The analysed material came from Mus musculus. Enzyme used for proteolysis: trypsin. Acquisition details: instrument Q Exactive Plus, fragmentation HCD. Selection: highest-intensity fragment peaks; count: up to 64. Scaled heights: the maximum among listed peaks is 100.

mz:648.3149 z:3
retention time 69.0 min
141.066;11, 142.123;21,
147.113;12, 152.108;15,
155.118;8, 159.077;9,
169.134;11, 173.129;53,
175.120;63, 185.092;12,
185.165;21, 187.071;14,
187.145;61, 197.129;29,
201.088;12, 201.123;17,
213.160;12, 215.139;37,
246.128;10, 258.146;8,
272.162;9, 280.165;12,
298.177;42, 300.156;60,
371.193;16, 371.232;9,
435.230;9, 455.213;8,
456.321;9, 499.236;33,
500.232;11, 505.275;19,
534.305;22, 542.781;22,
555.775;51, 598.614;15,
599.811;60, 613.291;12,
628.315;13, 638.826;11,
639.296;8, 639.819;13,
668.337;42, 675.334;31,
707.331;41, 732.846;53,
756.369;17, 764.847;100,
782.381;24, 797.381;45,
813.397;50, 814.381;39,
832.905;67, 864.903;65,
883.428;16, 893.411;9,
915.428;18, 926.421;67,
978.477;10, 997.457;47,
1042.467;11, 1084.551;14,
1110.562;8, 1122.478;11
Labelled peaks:
y_1	175.120
y_10	1042.467
y_13^2+	707.331
y_14^2+	764.847
y_15^2+	814.381
y_16^2+	864.903
y_17^2+	915.428
b_2	215.139
y_13-CH4SO^2+	675.334
y_14-CH4SO^2+	732.846
y_15-CH4SO^2+	782.381
y_16-CH4SO^2+	832.905
y_17-CH4SO^2+	883.428
b_2-H2O	197.129
b_3-H2O	298.177
a_2	187.145
Assignment: LTTVDSQRPGGM[+15.9949]TSTYGR
Confidence: good
Modified residues: oxidation on M12; Chemical formula: C79H131N25O30S; Calculated monoisotopic mass: 1941.9214 Da; Mass error: +0.7 ppm; Matched intensity: 41%; Backbone bonds with an ion: 7 of 17; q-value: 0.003; From protein: Transcription elongation factor SPT5 (Supt5h, O55201); Position in protein: 744-761; Organism: Mus musculus